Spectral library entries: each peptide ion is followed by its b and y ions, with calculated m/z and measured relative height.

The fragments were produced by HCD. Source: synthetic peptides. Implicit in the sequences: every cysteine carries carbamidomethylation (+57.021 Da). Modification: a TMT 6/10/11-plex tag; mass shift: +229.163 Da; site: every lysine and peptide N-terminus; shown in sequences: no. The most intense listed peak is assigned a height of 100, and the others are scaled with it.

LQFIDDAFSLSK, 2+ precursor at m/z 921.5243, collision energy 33
343.25 100 b1
376.28 52 y1
463.31 65 y2
471.31 85 b2
576.39 23 y3
618.38 53 b3
663.42 39 y4
731.47 32 b4
810.49 22 y5
846.49 51 b5
881.53 62 y6
961.52 59 b6
996.56 36 y7
1032.56 17 b7
1111.58 26 y8
1179.62 13 b8
1224.67 16 y9
1266.66 8 b9
1371.74 14 y10
1379.74 5 b10
1466.77 3 b11
1499.79 8 y11

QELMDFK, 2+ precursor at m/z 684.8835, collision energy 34
358.23 35 b1
376.28 22 y1
487.27 44 b2
523.34 100 y2
600.36 25 b3
638.37 21 y3
731.40 13 b4
769.41 21 y4
846.42 67 b5
882.50 16 y5
993.49 8 b6
1011.54 17 y6

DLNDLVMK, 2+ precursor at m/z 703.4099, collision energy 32
345.20 46 b1
376.28 41 y1
458.28 20 b2
507.32 49 y2
572.32 16 b3
606.38 25 y3
687.35 100 b4
719.47 73 y4
800.44 27 b5
834.50 12 y5
899.50 33 b6
948.54 14 y6
1030.54 13 b7
1061.62 14 y7

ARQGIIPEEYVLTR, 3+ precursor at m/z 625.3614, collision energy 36
175.12 26 y1
229.16 6 b2++
276.17 5 y2
293.19 3 b3++
301.21 1 b1
321.70 12 b4++
378.24 31 b5++
389.25 7 y3
434.78 37 b6++
457.31 3 b2
483.31 5 b7++
488.32 8 y4
503.76 23 y8++
547.83 17 b8++
560.31 1 y9++
612.35 46 b9++
642.39 3 b4
651.38 21 y5
693.88 42 b10++
743.42 25 b11++
755.47 20 b5
780.43 29 y6
799.96 8 b12++
850.48 5 b13++
868.56 19 b6
909.47 23 y7
1006.52 100 y8
1094.65 2 b8
1119.60 8 y9
1223.69 4 b9
1232.69 2 y10
1289.71 3 y11
1386.76 3 b10
1417.77 2 y12
1485.83 1 b11

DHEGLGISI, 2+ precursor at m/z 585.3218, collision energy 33
132.10 3 y1
219.13 18 y2
334.66 15 b4++
345.20 2 b1
391.21 13 b5++
419.72 100 b6++
476.26 11 b7++
482.26 5 b2
519.77 13 b8++
611.30 4 b3
668.32 7 b4
781.40 8 b5
838.43 22 b6
951.51 7 b7

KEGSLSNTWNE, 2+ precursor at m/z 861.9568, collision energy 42
148.06 7 y1
262.10 15 y2
487.31 48 b5++
530.82 74 b6++
587.43 38 b1
587.85 100 b7++
638.37 12 b8++
716.47 20 b2
773.49 13 b3
860.52 32 b4
973.61 11 b5
1060.64 11 b6
1174.68 21 b7
1275.73 2 b8